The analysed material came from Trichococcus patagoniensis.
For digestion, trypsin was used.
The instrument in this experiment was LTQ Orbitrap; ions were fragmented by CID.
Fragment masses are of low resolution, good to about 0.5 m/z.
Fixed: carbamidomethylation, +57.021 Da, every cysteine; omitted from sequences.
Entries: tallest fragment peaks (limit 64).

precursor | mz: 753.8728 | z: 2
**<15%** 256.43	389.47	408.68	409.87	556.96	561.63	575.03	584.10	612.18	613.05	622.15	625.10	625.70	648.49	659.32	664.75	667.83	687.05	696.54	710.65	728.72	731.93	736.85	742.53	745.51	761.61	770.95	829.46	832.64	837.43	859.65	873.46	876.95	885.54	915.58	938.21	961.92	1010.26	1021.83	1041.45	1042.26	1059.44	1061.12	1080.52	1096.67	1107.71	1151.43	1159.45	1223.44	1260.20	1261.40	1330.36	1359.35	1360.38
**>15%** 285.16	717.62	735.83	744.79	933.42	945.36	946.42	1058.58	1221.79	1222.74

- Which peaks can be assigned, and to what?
  y8+ at 933.42, y9+ +F at 1080.52, y10+ +A at 1151.43, precursor-H2O++ at 744.79

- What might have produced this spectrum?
  QQVAFGDWEGTLR (high, 99%)

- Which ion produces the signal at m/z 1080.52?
  The peak at m/z 1080.52 comes from y9+, that is, the last 9 residues (FGDWEGTLR), charge 1+.

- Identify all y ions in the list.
  y8, y9 and y10.